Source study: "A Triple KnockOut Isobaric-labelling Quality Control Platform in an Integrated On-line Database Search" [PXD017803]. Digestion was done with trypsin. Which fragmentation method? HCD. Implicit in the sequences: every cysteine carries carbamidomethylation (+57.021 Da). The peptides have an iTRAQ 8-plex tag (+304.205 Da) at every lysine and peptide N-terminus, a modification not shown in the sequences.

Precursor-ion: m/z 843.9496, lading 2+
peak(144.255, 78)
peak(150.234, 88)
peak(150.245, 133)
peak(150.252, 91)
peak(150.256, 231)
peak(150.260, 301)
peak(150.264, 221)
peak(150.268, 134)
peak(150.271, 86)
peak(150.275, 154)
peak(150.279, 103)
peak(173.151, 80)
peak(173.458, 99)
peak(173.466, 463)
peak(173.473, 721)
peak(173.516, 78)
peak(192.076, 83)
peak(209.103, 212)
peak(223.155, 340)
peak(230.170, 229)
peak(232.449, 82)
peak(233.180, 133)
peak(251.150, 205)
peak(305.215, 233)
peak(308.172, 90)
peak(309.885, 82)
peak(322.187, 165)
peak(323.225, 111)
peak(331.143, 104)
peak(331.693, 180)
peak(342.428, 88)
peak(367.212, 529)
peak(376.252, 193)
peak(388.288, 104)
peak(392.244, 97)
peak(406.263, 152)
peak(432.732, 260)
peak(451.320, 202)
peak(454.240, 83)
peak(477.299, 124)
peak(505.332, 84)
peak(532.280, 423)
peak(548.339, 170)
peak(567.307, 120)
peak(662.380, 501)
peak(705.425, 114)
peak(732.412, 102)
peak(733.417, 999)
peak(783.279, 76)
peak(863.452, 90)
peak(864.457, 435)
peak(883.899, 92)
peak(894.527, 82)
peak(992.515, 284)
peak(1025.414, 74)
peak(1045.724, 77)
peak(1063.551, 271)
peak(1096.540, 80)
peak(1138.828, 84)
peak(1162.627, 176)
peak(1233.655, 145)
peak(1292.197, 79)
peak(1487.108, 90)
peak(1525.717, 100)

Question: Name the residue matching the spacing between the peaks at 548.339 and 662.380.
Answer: The residue matching the gap of 114.041 is asparagine (N), residue mass 114.043.

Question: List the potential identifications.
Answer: TAANAMQAVAHIAN
Reliability: very high

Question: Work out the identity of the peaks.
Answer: y4 = 454.240, b1 = 406.263, b2 = 477.299, b3 = 548.339, b4 = 662.380, b5 = 733.417, b6 = 864.457, b7 = 992.515, b8 = 1063.551, b9 = 1162.627, b10 = 1233.655, a5 = 705.425, internal-VAH = 308.172, internal-AHI = 322.187, internal-AMQ = 331.143, whole tag = 305.215

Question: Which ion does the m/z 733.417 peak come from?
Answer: m/z 733.417 is b5: the first 5 residues (TAANA), charge 1+.

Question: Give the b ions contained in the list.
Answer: b1, b2, b3, b4, b5, b6, b7, b8, b9 and b10.

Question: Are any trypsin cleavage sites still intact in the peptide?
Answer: None present.